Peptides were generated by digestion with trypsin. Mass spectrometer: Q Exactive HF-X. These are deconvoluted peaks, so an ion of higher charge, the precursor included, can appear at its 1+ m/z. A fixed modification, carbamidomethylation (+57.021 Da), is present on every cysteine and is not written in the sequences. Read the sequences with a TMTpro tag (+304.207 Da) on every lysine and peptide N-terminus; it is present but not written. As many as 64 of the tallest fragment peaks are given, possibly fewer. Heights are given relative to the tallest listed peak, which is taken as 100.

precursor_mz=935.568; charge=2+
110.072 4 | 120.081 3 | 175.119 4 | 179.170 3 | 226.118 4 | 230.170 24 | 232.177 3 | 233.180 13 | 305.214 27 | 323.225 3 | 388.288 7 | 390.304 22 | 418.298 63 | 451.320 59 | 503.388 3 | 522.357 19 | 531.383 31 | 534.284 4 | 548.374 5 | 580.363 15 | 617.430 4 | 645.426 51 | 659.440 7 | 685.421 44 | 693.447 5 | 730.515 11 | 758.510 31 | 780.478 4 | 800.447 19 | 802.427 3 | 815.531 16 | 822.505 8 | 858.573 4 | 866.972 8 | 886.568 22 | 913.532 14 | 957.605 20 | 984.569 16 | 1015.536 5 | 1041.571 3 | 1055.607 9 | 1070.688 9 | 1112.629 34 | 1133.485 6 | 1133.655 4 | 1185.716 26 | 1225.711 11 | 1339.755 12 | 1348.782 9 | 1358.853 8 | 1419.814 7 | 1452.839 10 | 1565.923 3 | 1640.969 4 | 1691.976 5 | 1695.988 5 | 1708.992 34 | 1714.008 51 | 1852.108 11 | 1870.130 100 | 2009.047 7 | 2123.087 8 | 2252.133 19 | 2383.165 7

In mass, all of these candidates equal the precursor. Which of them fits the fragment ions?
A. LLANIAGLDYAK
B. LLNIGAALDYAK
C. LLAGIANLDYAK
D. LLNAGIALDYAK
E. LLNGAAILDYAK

Answer: B

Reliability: near certain, 99%
Peak annotations:
451.320	y1
522.357	y2
685.421	y3
800.447	y4
913.532	y5
984.569	y6
1055.607	y7
1112.629	y8
1225.711	y9
1339.755	y10
1452.839	y11
418.298	b1
531.383	b2
645.426	b3
758.510	b4
815.531	b5
886.568	b6
957.605	b7
1070.688	b8
1185.716	b9
1348.782	b10
1419.814	b11
390.304	a1
503.388	a2
617.430	a3
730.515	a4
858.573	a6
1870.130	precursor
305.214	whole tag